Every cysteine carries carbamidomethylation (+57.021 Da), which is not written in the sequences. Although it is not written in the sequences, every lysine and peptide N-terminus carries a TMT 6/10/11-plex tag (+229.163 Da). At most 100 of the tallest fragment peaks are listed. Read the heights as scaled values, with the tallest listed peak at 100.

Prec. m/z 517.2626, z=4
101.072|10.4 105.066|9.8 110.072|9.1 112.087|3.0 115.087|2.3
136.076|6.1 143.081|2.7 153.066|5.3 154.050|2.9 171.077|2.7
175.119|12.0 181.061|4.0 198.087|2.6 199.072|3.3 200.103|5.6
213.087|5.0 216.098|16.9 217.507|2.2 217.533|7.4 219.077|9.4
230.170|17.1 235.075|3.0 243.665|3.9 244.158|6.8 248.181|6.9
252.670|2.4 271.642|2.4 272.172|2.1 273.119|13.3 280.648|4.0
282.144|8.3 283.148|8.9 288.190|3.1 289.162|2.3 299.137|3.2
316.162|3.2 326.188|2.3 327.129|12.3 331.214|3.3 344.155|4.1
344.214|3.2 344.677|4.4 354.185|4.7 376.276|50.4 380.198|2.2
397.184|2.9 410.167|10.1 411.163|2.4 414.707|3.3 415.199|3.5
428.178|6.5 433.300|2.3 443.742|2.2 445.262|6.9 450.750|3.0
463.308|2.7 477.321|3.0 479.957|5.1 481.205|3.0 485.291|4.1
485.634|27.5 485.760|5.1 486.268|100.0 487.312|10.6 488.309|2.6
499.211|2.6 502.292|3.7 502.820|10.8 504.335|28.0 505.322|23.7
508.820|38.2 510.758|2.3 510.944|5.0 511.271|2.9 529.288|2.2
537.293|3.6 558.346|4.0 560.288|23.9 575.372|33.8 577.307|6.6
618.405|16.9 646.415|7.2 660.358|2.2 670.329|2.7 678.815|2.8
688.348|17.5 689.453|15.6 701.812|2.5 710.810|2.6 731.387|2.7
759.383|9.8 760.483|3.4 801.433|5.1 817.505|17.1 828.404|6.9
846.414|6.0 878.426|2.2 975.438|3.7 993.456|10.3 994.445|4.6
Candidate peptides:
#1 NTDQASM(+15.99)PDNTAAQK, 0.99
Molecular formula: C78[13C]8H142N22[15N]2O32S; Theoretical neutral mass: 2065.0152 Da; Error: +3.0 ppm; Intensity explained: 34%; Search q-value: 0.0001; Observed mass: 2065.021 Da; Order not fixed by the main ion series: P8-T11
Fragment annotation: 101.072 immonium Q; 230.170 intact tag; 244.158 y2-NH3^2; 252.670 y2^2; 288.190 y3^2; 327.129 int(PDN); 344.214 b1; 376.276 y1; 428.178 int(PDNT); 445.262 b2; 487.312 y2-NH3; 504.335 y2; 537.293 y8^2; 558.346 y3-NH3; 560.288 b3; 575.372 y3; 646.415 y4; 670.329 b4-H2O; 688.348 b4; 731.387 a5; 759.383 b5; 828.404 b6-H2O; 846.414 b6; 975.438 b7-H2O; 993.456 b7

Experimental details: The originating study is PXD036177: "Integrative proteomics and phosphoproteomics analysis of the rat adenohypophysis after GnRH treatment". The biological source of the sample is Rattus norvegicus. The peptides come from proteins digested with trypsin. Instrument used: Q Exactive HF. Fragmentation used: HCD.